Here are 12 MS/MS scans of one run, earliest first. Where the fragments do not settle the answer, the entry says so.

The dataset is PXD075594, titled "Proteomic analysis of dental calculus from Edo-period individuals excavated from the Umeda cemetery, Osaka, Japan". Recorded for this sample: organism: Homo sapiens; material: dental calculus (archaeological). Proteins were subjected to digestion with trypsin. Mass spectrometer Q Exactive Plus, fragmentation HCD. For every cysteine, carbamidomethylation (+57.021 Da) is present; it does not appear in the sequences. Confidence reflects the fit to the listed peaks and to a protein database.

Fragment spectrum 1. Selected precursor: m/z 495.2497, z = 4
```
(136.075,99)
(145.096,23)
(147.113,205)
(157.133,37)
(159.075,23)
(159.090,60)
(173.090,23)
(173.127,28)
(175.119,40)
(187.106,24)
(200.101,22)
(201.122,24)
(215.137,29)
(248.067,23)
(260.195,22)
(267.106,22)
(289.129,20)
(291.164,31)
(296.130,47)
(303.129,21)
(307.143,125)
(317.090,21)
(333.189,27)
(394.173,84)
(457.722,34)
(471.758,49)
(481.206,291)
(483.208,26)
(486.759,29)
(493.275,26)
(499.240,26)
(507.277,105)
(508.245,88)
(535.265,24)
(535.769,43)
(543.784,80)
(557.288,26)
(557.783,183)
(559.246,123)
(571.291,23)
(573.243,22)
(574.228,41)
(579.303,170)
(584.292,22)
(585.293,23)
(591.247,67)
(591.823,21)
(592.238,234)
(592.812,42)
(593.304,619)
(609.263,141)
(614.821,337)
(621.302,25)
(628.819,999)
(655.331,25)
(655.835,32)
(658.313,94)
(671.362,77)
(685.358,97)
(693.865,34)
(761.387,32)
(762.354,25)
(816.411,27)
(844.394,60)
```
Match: AGN[+0.9840]QRRTETVAAIQSSCK (low) / AGNQ[+0.9840]RRTETVAAIQSSCK (low)
Too few site-determining ions to place the modification firmly.
Fragment annotation under the best match:
ion	m/z
y1	147.113
int. TV-CO	173.127
int. TV	201.122
int. SC	248.067
y5-H2O++	296.130
int. QSS	303.129
y2	307.143
y3	394.173
b8++	457.722
y4	481.206
b9-H2O++	499.240
b9++	508.245
b10++	557.783
b11-H2O++	584.292
y5-H2O	591.247
y5-NH3	592.238
b11++	593.304
y5	609.263
b12++	628.819
b13++	685.358

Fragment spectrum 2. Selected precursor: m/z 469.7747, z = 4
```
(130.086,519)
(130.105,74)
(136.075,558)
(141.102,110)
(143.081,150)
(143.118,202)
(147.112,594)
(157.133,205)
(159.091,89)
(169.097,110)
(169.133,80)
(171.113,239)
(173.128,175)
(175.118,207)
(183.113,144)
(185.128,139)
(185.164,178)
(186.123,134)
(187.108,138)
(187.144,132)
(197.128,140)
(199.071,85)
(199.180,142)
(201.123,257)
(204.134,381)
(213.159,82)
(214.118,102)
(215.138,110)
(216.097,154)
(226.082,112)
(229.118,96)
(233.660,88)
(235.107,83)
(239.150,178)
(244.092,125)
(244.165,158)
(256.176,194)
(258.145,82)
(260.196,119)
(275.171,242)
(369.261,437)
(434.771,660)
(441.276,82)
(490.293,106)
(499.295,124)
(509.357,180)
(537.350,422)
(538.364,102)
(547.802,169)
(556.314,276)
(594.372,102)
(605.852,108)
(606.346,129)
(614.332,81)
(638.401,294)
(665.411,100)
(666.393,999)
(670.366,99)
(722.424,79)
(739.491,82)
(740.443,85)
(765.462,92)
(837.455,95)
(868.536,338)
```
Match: VRIPAEVNQ[+0.9840]PGRIAVAGK (high) / VRIPAEVN[+0.9840]QPGRIAVAGK (very low)
Too few site-determining ions to place the modification firmly.
Modifications: deamidation on Q9 | Order taken from the database: V1-R2, P10-V15
Fragment annotation under the best match:
ion	m/z
y1-NH3	130.086
int. PA-CO	141.102
int. AV-CO	143.118
y1	147.112
int. IA-CO	157.133
int. PA	169.097
int. AV	171.113
int. IA	185.128
y2-H2O	186.123
y2-NH3	187.108
int. EV-CO	201.123
y2	204.134
int. VN	214.118
int. NQ[+0.9840]-CO	216.097
int. EV	229.118
b4++	233.660
b2-NH3	239.150
int. NQ[+0.9840]	244.092
b2	256.176
y3-NH3	258.145
y3	275.171
b3	369.261
y9++	434.771
y10++	499.295
a5	509.357
b5	537.350
y11-NH3++	547.802
y11++	556.314
int. PGRIAV	594.372
y12++	605.852
a6	638.401
b6	666.393
y13++	670.366
b7	765.462
y9	868.536

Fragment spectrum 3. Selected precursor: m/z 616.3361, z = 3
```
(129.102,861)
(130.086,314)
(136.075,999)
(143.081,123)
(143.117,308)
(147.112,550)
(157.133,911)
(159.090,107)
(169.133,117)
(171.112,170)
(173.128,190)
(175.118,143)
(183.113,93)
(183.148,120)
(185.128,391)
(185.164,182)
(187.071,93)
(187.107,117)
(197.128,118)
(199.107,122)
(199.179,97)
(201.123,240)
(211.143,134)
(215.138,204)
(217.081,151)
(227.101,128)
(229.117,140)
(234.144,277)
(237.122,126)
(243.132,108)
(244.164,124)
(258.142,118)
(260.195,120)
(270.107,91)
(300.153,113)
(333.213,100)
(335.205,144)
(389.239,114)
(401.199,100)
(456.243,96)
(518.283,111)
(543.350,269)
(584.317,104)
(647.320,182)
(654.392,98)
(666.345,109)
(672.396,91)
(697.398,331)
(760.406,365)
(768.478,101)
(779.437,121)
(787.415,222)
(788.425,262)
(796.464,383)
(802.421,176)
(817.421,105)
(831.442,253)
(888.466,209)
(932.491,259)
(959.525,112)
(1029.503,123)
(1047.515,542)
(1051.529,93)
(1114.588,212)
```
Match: no reliable match

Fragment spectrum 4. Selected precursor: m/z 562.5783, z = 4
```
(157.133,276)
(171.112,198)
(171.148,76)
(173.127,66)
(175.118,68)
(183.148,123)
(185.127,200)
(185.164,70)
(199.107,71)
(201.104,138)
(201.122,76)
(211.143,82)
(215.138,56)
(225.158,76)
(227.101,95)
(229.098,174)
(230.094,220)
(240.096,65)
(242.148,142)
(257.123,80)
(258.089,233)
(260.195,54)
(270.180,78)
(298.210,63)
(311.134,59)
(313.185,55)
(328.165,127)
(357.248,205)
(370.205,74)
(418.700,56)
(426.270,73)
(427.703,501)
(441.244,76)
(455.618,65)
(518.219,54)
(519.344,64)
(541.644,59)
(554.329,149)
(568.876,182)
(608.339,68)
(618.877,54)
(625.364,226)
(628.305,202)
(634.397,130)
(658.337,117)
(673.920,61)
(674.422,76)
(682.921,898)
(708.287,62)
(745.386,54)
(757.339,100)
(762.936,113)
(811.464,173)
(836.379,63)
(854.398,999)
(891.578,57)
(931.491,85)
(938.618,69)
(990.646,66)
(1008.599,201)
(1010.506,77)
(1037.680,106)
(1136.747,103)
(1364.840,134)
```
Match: ALLQQAPCPMVVVRPTKPIK selected as M+1 (very high)
Modifications: only the fixed ones | Order taken from the database: A1-L2, V13-K17, I19-K20
Fragment annotation:
ion	m/z
a2	157.133
b2	185.127
y2	260.195
b3	298.210
int. PMV	328.165
y3	357.248
int. LQQ	370.205
b4	426.270
int. LQQA	441.244
y12+++	455.618
y9++	519.344
b5	554.329
y10++	568.876
b6-NH3	608.339
b6	625.364
y11++	634.397
y12-H2O++	673.920
y12-H2O++ M+1	674.422
y12++	682.921
y13++	762.936
y14++	811.464
y8	938.618
y9	1037.680
y10	1136.747
y12	1364.840

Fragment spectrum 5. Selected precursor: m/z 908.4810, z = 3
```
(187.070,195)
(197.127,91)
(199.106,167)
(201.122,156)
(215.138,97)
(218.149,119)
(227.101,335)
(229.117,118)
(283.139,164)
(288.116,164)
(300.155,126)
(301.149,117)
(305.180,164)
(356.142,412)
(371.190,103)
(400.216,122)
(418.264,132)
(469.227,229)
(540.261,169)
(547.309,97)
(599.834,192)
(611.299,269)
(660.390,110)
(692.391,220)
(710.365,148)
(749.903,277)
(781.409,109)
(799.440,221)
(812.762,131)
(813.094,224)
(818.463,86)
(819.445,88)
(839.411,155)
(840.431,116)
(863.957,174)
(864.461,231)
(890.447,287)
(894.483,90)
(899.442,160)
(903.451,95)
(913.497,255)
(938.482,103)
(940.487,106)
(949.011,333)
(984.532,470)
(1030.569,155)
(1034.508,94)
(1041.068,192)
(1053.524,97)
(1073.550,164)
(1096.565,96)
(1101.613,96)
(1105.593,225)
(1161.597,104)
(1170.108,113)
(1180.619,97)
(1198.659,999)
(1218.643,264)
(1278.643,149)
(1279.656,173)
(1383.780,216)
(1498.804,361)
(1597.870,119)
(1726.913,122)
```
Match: AN[+0.9840]TPEELAAVEVDGKPAGEAILELSAK (moderate) / ANTPEELAAVEVDGKPAGEAILELSAK selected as M+1 (very low)
Deamidation and a 13C precursor both add about 1 Da.
Fragment annotation under the best match:
ion	m/z
b2	187.070
int. TP	199.106
y2-NH3	201.122
y2	218.149
int. PE	227.101
int. VE	229.117
b3	288.116
int. AVE	300.155
int. DGK	301.149
y3	305.180
int. PEE	356.142
int. AAVE	371.190
int. VDGK	400.216
y4	418.264
int. PEEL	469.227
int. PEELA	540.261
y5	547.309
y12++	599.834
int. PEELAA	611.299
y6	660.390
y14++	692.391
y15++	749.903
y16++	799.440
y24+++	812.762
y24+++ M+1	813.094
y17++	863.957
y17++ M+1	864.461
y18++	913.497
y19++	949.011
y20++	984.532
y10	1030.569
y21++	1041.068
y11	1101.613
y22++	1105.593
y23-NH3++	1161.597
y23++	1170.108
y12	1198.659
y24++	1218.643
y14	1383.780
y15	1498.804
y16	1597.870
y17	1726.913

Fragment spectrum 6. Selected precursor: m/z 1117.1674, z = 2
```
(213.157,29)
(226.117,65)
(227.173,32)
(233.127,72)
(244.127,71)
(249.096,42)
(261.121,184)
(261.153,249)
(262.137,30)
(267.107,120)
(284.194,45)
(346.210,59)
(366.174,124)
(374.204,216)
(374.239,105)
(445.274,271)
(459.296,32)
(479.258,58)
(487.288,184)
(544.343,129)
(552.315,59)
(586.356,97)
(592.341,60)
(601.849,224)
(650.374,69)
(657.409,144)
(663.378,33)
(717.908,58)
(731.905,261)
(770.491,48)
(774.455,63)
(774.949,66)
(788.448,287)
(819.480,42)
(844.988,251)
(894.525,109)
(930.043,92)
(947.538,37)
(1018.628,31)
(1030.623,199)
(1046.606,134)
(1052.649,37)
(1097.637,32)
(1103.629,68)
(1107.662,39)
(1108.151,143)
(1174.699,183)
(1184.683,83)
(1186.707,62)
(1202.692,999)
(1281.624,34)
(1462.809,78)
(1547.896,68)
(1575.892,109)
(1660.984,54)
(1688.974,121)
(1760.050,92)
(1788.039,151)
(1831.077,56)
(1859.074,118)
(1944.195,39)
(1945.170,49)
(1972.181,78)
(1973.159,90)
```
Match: EHVLLARQVGVPYILVALNK selected as M+1 (moderate) / HEVLLARQVGVPYILVALNK selected as M+1 (very low)
The peaks leave doubt about the order of one residue pair.
Fragment annotation under the best match:
ion	m/z
int. VL	213.157
int. LL	227.173
int. PY-CO	233.127
y2-NH3	244.127
b2-H2O	249.096
int. PY	261.121
y2	261.153
b2	267.107
int. LVA	284.194
b3	366.174
int. PYI	374.204
y3	374.239
y4	445.274
b4	479.258
int. PYIL	487.288
y5	544.343
b10++	552.315
int. PYILV	586.356
b5	592.341
b11++	601.849
b12++	650.374
b6	663.378
b13++	731.905
b14++	788.448
b7	819.480
b15++	844.988
b16++	894.525
b17++	930.043
b8	947.538
y9	1030.623
b9	1046.606
b10	1103.629
parent-H2O++	1107.662
parent-NH3++	1108.151
a11	1174.699
b11-H2O	1184.683
y11	1186.707
b11	1202.692
b13	1462.809
a14	1547.896
b14	1575.892
a15	1660.984
b15	1688.974
a16	1760.050
b16	1788.039
a17	1831.077
b17	1859.074

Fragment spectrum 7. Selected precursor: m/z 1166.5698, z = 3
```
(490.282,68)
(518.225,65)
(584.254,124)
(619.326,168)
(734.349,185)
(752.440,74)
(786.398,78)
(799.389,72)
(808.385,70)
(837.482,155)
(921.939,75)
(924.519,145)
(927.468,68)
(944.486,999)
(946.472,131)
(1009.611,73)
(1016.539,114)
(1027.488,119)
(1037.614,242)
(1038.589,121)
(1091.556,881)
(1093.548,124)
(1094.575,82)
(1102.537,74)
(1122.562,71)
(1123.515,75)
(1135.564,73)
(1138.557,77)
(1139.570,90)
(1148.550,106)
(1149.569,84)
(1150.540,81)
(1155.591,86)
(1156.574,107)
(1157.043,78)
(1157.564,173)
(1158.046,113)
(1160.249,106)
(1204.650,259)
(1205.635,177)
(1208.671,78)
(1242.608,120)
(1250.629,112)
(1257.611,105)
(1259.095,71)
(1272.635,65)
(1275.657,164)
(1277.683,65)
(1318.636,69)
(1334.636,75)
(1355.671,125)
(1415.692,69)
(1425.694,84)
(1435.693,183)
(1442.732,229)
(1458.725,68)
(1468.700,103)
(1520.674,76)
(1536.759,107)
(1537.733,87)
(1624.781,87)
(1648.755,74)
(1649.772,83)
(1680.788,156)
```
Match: SIPLANRATIGNM[+15.9949]SPEFGSTCAIFPIDEETIK selected as M+2 (moderate) / SIPLANRATIGN[+0.9840]M[+15.9949]SPEFGSTCAIFPIDEETIK selected as M+1 (very low)
Deamidation and a 13C precursor both add about 1 Da.
Fragment annotation under the best match:
ion	m/z
y4	490.282
int. PEFGS	518.225
int. PIDEE	584.254
y5	619.326
y6	734.349
b7	752.440
b9	924.519
y8-NH3	927.468
y8	944.486
a10	1009.611
y18++	1027.488
b10	1037.614
y9	1091.556
parent-NH3+++	1160.249
y10	1204.650
b12	1208.671
y11	1275.657
b14-NH3	1425.694
y12	1435.693
b14	1442.732
y13	1536.759
y15	1680.788

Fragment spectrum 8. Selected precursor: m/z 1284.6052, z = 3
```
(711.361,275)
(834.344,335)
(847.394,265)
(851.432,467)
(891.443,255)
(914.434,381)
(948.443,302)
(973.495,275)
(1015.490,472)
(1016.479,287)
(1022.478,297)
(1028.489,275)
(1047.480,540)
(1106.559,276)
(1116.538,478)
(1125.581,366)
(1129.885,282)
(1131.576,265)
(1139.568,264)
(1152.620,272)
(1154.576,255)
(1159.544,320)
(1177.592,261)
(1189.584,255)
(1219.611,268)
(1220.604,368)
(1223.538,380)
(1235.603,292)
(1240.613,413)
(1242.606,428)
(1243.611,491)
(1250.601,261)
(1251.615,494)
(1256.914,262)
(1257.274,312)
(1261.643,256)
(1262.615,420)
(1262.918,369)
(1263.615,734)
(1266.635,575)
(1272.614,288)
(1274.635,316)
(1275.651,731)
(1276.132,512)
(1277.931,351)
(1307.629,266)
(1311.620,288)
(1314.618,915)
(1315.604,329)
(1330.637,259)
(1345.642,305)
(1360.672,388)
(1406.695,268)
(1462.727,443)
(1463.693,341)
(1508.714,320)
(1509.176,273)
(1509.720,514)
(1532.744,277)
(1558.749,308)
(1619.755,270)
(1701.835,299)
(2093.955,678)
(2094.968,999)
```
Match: EM[+15.9949]GYTHVEFLPVAEHPFGGSWGYQVTGYYSPTAR selected as M+2 (low)
Fragment annotation:
ion	m/z
b7	834.344
y8	914.434
y9	1015.490
y19++	1047.480
b10-CH4SO	1159.544
b10	1223.538
y11	1242.606
y11 M+1	1243.611
parent-H2O+++	1277.931
y27++	1508.714
b14	1619.755
y19	2093.955
y19 M+1	2094.968

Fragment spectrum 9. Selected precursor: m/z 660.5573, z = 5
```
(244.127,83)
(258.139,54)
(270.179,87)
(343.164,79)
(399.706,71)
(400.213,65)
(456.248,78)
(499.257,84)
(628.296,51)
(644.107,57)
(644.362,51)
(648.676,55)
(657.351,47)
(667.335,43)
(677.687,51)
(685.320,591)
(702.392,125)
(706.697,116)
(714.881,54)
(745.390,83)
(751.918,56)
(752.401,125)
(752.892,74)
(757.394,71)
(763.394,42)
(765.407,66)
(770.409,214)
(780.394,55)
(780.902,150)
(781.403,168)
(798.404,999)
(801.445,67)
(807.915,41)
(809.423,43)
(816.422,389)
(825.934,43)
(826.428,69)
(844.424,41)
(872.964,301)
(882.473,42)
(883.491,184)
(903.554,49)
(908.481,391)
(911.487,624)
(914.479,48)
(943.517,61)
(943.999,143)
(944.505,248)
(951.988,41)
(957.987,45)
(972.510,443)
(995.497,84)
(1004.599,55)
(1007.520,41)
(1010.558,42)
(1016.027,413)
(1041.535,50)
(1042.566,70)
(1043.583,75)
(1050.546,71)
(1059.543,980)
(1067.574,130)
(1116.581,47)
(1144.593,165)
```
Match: RAAAEEGLLVGISSGAALAAASELARRPEFEGK selected as M+1 (very high)
Modifications: none | Order taken from the database: R1-E5, A21-K33
Fragment annotation:
ion	m/z
int. LVG	270.179
b7++	343.164
b8++	399.706
b9++	456.248
b5	499.257
b6	628.296
y19+++	648.676
y11-H2O++	657.351
y20+++	677.687
b7	685.320
y21+++	706.697
y13++	745.390
y23+++	763.394
a8	770.409
b8-H2O	780.394
y14++	780.902
y14++ M+1	781.403
b8	798.404
y15-NH3++	807.915
y15++	816.422
y7-H2O	844.424
y16++	872.964
a9	883.491
y17++	908.481
b9	911.487
y18++	943.999
y18++ M+1	944.505
y19++	972.510
y20-NH3++	1007.520
b10	1010.558
y20++	1016.027
b11-NH3	1050.546
y21++	1059.543
b11	1067.574
y23++	1144.593

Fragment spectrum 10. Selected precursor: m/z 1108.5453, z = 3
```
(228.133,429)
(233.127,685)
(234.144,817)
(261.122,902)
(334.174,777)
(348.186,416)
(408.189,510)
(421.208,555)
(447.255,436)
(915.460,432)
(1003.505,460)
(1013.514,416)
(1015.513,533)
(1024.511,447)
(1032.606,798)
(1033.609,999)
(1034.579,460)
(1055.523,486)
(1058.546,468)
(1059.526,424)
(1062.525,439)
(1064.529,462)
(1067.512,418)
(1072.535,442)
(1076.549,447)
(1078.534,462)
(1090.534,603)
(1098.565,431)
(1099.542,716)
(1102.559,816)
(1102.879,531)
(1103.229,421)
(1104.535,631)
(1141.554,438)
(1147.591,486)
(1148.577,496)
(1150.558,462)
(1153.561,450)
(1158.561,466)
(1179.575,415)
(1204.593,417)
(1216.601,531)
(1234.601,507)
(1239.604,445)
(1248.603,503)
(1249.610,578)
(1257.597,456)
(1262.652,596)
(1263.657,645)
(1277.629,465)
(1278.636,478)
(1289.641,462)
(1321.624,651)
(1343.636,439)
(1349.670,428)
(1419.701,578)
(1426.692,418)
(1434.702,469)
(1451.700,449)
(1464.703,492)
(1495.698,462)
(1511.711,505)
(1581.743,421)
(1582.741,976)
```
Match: GYISPYFVTDAERM[+15.9949]EATLDDPYVLIVNSK selected as M+1 (high)
Modifications: oxidation on M14 | Order taken from the database: G1-I3, P5-D10, A11-L18, P21-I25, S28-K29
Fragment annotation:
ion	m/z
y2	234.144
b3	334.174
y3	348.186
b4	421.208
y4	447.255
y9	1032.606
y9 M+1	1033.609
y19-CH4SO++	1058.546
y19++	1090.534
y22-NH3++	1239.604
y11	1262.652
y11 M+1	1263.657
y25-CH4SO++	1419.701
y25++	1451.700
b14-CH4SO	1582.741

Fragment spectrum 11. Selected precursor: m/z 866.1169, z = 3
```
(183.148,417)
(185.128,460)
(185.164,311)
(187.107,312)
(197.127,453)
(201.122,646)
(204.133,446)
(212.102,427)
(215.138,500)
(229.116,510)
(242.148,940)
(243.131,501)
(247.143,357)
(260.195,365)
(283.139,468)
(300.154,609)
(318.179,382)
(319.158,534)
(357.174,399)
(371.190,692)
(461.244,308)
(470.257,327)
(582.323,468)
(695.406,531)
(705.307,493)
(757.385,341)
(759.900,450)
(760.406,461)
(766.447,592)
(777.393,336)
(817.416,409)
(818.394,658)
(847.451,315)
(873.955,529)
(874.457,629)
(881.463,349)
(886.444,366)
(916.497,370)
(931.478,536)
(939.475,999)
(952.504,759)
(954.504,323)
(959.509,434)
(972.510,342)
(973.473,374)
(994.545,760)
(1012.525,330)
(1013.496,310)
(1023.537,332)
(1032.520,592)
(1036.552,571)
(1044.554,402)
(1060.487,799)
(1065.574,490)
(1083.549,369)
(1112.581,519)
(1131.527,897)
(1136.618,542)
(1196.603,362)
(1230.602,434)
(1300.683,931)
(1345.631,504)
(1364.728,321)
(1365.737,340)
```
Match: AGLEPGKDIALALDVASSEFYKDGK selected as M+2 (very high)
Modifications: none | Order taken from the database: A1-L3, P5-I9, F20-K22, G24-K25
Fragment annotation:
ion	m/z
y2-NH3	187.107
y2	204.133
b3	242.148
int. GLE	300.154
b7-H2O++	318.179
y3	319.158
b4	371.190
int. PGKDIA	582.323
y6	757.385
b9	881.463
y7	886.444
b10	952.504
y8	973.473
y9	1060.487
b11	1065.574
y21++	1112.581
y10	1131.527
b12	1136.618
y11	1230.602
y12	1345.631
b14	1364.728
b14 M+1	1365.737

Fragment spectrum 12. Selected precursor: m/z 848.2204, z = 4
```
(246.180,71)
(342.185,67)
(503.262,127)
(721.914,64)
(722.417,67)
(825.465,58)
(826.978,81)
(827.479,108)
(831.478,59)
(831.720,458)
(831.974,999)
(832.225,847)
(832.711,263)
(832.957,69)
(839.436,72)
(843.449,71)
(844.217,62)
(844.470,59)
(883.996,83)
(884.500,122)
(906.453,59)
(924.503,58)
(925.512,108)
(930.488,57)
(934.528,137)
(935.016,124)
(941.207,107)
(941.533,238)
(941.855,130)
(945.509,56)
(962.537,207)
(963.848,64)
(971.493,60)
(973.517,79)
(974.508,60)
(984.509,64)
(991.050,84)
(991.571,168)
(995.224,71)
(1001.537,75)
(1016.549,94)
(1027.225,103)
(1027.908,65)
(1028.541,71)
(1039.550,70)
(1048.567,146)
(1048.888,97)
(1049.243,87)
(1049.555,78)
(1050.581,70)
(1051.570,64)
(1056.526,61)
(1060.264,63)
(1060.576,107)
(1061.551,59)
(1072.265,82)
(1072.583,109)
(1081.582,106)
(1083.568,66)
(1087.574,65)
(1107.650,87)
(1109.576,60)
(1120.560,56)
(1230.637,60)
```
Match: ANRPFLVFIREVPLNTIIFM[+15.9949]GRVANPCVK selected as M+2 (high)
Modifications: oxidation on M20 | Order taken from the database: A1-R3, P4-R10, E11-V12, P13-L14, I17-N25, P26-C27, V28-K29
Fragment annotation:
ion	m/z
y2	246.180
b3	342.185
y4	503.262
b12++	721.914
b12++ M+1	722.417
b14++	826.978
b14++ M+1	827.479
parent-CH4SO++++	831.720
parent-CH4SO++++ M+1	831.974
parent-CH4SO++++ M+2	832.225
parent-NH3++++	843.449
b15++	883.996
b15++ M+1	884.500
b16-H2O++	925.512
b16++	934.528
b25+++	962.537
y17++	973.517
y10-CH4SO	1083.568
y19++	1087.574
y11-CH4SO	1230.637